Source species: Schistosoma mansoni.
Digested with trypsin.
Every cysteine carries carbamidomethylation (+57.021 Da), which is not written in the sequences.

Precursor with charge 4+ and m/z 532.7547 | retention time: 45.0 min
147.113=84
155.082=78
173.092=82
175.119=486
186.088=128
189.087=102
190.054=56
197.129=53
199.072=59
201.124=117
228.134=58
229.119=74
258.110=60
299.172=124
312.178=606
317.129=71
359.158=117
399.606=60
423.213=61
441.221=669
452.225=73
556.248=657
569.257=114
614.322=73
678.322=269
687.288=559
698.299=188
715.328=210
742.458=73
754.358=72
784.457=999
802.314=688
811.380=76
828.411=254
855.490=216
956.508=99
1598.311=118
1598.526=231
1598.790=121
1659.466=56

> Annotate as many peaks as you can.
175.119: y1; 186.088: y4³⁺; 201.124: int. DL-CO; 228.134: int. LN; 229.119: int. DL; 258.110: int. QE; 312.178: y2; 359.158: b3; 423.213: y3-H2O; 441.221: y3; 556.248: y4; 569.257: b5-NH3; 687.288: y5; 698.299: b6-NH3; 715.328: b6; 802.314: y6; 811.380: b7-NH3; 828.411: b7; 956.508: b8

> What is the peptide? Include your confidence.
KDDLNELKQELDMDEHR (0.99)